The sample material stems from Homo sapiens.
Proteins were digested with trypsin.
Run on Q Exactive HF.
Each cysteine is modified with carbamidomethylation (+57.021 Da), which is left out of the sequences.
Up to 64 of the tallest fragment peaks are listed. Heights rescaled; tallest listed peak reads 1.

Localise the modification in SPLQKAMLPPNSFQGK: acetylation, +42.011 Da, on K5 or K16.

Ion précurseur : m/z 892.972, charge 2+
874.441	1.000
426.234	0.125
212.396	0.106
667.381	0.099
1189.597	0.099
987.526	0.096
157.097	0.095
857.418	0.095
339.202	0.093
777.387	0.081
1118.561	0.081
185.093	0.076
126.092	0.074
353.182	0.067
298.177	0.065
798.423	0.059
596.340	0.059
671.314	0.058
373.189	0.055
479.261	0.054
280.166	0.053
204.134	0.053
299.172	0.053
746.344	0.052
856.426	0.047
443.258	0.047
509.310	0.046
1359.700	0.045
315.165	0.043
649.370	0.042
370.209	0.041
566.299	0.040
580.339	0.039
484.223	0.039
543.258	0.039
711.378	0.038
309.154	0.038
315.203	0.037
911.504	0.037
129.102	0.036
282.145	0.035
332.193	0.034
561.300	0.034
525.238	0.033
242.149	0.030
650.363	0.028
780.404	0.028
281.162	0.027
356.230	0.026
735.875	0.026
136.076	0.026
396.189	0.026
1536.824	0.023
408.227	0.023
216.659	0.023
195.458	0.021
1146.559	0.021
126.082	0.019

The modification is placed on K5, which gives SPLQK(ac)AMLPPNSFQGK. The ion evidence from b(6) at 667.381, y(8) at 874.441 and y(11) at 1189.597 matches a modified K5 and not a modification on K16.

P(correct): 0.99
Marked peaks: K(ac)-NH3 immonium (126.092), y(1)-H2O (129.102), a(2) (157.097), b(2) (185.093), y(2) (204.134), internal-LQ (242.149), b(3)-H2O (280.166), b(3) (298.177), internal-QK(ac) (299.172), internal-PPN (309.154), y(3)-NH3 (315.165), y(3) (332.193), internal-PLQ (339.202), internal-QK(ac)A (370.209), internal-K(ac)AM (373.189), internal-PPNS (396.189), b(4)-H2O (408.227), b(4) (426.234), y(4) (479.261), internal-PLQK(ac) (509.310), internal-PPNSF (543.258), y(5) (566.299), b(5) (596.340), b(6)-H2O (649.370), b(6) (667.381), internal-PPNSFQ (671.314), y(13)-NH3(2+) (735.875), y(7) (777.387), b(7)-H2O (780.404), b(7) (798.423), y(8)-H2O (856.426), y(8)-NH3 (857.418), y(8) (874.441), b(8) (911.504), y(9) (987.526), y(10) (1118.561), y(11) (1189.597), y(12) (1359.700)